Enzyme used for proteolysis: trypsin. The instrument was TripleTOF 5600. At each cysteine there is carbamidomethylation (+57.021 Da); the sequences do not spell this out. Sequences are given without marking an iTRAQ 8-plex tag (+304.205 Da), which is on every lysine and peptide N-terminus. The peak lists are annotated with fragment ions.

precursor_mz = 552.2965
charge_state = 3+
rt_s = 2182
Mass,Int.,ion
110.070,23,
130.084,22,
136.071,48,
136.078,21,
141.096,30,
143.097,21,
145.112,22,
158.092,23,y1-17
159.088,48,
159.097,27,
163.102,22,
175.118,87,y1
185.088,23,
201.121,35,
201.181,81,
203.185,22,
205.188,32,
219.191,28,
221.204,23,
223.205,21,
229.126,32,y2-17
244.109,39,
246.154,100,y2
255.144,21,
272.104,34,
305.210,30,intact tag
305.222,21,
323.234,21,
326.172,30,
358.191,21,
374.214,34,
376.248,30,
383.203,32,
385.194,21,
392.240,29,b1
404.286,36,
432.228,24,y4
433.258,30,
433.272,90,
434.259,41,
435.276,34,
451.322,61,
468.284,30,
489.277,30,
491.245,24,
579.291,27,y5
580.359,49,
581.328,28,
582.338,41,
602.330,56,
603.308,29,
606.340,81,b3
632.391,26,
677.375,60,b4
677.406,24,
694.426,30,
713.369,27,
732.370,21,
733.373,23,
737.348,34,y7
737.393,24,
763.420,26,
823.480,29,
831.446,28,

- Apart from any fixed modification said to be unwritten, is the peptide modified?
  Modifications to report: none.

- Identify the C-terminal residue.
  Arginine [R].

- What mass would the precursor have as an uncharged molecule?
  Computed: 1653.868 Da. Method: (m/z − 1.00728) × 3.

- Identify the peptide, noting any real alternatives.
  #1 SVDALQSAFADAR | 0.99

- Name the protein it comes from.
  Perilipin (PLIN5, A0ABI8AR84), residues 328 to 340.

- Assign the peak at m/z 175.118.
  The signal at m/z 175.118 corresponds to y1, namely the last residue (R), charge 1+.

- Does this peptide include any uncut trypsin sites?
  Count: 0.